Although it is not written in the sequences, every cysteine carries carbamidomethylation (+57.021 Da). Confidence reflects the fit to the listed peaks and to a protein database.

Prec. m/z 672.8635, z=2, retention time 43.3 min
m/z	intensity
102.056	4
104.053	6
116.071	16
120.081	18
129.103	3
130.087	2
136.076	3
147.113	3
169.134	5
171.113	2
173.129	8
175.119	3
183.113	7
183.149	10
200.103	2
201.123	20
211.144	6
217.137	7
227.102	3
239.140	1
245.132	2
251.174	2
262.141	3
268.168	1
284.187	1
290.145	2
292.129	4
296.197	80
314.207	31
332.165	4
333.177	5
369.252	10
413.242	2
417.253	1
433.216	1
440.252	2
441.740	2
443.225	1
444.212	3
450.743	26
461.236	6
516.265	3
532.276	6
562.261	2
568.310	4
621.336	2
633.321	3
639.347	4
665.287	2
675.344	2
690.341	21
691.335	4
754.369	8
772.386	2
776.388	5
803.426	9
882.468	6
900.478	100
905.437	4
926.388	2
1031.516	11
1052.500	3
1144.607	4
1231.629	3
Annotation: y1 +K 147.113, y2 +D 262.141, y3 +A 333.177, y4 +Q 461.236, y5 +A 532.276, y6 +T 633.321, y7 +G 690.341, y8 +L 803.426, y9 +P 900.478, y9++ 450.743, y10 +M 1031.516, y10++ 516.265, y11 +L 1144.607, y12 +S 1231.629, b2 +LS 201.123, b3 +L 314.207, y1-H2O 129.103, y1-NH3 130.087, y4-H2O 443.225, y4-NH3 444.212, y9-H2O 882.468, y9-H2O++ 441.740, b2-H2O 183.113, b3-H2O 296.197, a2 173.129, internal LG 171.113, internal PL-CO 183.149, internal AQ 200.103, internal PL 211.144, internal LM-CO 217.137, internal LM 245.132, internal PLG 268.168, internal SLM 332.165, internal PLGTA 440.252, internal PLGTAQ 568.310, Imm-M 104.053
Best match: LSLMPLGTAQADK
How sure: confident
PTMs: none | Chemical formula: C58H101N15O19S | Precursor mass error: +0.4 ppm | Cleavages seen: 12 of 12 | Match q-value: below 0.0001 | Protein: Alginate export domain-containing protein (MXAN_0219, Q1DFS2) | Location: 289-301 | Taxon: Myxococcus xanthus | Observed mass: 1343.712 Da | Order not shown by the fragments: none
Further peaks fit a co-eluting peptide: SGFFETLENSGR/2 at m/z 672.31, with y1 175.119, b3 292.129, y4 433.216, y5 562.261, y6 675.344, y7 776.388, y8 905.437, y9 1052.500

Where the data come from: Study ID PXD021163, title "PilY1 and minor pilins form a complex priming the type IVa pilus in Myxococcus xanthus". The specimen is from Myxococcus xanthus DK 1622. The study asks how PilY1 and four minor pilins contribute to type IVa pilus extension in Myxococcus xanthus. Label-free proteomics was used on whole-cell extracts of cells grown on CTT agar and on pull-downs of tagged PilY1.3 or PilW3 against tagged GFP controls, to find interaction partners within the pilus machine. Sample details: strain: DK1622 derivative. Enzyme: trypsin. The instrument in this experiment was Q Exactive.